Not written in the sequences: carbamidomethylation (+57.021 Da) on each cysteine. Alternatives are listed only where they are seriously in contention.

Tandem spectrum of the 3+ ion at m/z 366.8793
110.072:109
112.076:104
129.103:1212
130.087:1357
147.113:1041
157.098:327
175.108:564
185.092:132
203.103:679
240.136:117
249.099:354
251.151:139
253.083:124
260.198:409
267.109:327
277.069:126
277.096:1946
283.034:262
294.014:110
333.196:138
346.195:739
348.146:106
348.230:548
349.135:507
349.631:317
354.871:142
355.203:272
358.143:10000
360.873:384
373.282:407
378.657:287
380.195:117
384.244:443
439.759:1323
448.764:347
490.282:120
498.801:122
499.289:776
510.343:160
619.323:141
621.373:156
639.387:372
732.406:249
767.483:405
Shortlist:
- TTQ(+0.98)KEHLLK [firm, 99%]
Modifications: deamidation on Q3
Error: +7.3 ppm
Matched intensity: 38%
Backbone bonds with an ion: 8 of 8
From protein: WD repeat-containing protein 1 (WDR1, O75083)
Protein's organism: Homo sapiens
Measured neutral mass: 1097.616 Da
Fragment ions:
110.072:109 H immonium
112.076:104 unknown
129.103:1212 y1-18
130.087:1357 y1-17
147.113:1041 y1
157.098:327 unknown
175.108:564 a2
185.092:132 b2-18
203.103:679 b2
240.136:117 unknown
249.099:354 unknown
251.151:139 unknown
253.083:124 unknown
260.198:409 y2
267.109:327 unknown
277.069:126 unknown
277.096:1946 unknown
283.034:262 unknown
294.014:110 unknown
333.196:138 y8^3+
346.195:739 unknown
348.146:106 unknown
348.230:548 unknown
349.135:507 unknown
349.631:317 unknown
354.871:142 unknown
355.203:272 unknown
358.143:10000 unknown
360.873:384 precursor-18^3+
373.282:407 y3
378.657:287 unknown
380.195:117 int(EHL)
384.244:443 y6^2+
439.759:1323 y7-18^2+
448.764:347 y7^2+
490.282:120 y8-18^2+
498.801:122 unknown
499.289:776 y8^2+
510.343:160 y4
619.323:141 unknown
621.373:156 y5-18
639.387:372 y5
732.406:249 unknown
767.483:405 y6

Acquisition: The biological source of the sample is Homo sapiens. Fragmented using HCD.